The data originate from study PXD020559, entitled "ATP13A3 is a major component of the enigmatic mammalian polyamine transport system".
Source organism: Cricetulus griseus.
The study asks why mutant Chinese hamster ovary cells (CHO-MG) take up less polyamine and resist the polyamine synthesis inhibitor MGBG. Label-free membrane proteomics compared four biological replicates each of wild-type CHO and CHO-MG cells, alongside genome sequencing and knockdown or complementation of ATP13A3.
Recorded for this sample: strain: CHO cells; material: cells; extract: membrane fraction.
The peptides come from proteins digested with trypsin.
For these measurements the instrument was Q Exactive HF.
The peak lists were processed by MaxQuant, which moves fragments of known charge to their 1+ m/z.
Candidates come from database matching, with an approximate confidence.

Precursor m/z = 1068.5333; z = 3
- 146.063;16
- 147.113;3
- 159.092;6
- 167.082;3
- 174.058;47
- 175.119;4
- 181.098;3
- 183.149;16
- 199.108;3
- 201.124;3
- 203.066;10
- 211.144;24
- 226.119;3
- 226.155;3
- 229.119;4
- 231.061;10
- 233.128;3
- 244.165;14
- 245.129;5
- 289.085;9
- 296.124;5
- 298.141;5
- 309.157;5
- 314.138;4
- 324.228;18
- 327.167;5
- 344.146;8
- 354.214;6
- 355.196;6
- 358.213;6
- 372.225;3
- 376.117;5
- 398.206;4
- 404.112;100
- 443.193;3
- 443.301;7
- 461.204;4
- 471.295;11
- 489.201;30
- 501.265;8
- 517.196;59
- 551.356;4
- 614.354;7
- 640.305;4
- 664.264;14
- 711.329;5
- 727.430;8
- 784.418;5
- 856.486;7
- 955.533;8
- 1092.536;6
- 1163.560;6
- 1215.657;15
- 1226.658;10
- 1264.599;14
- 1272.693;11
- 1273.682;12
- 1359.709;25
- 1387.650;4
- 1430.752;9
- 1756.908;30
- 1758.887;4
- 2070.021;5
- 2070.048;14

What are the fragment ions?
y1 +K 147.11, y2 +P 244.17, y3 +Q 372.23, y4 +E 501.27, y5 +I 614.35, y6 +I 727.43, y7 +E 856.49, y8 +V 955.53, y10 +PY 1215.66, y11 +G 1272.69, y12 +S 1359.71, y13 +A 1430.75, y16 +PTQ 1756.91, y19 +PSE 2070.05, b1 +[+42.0106]-M 174.06, b2 +D 289.09, b3 +D 404.11, b4 +L 517.20, b5 +F 664.26, y2-H2O 226.16, y3-H2O 354.21, y3-NH3 355.20, a1 146.06, a3 376.12, a4 489.20, internal-PT-H2O 181.10, internal-PI-CO 183.15, internal-PT 199.11, internal-DL-CO 201.12, internal-DD-CO 203.07, internal-PI 211.14, internal-QP 226.12, internal-DL 229.12, internal-DD 231.06, internal-FP 245.13, internal-PTQ-H2O 309.16, internal-PII 324.23, internal-PTQ 327.17, internal-DDL 344.15, internal-LFP 358.21, internal-PTQA 398.21, internal-FPSE 461.20, internal-LFPI 471.30

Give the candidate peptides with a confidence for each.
{"[+42.0106]-MDDLFPIIFPSEPTQASGPYVEIIEQPK": "confident"}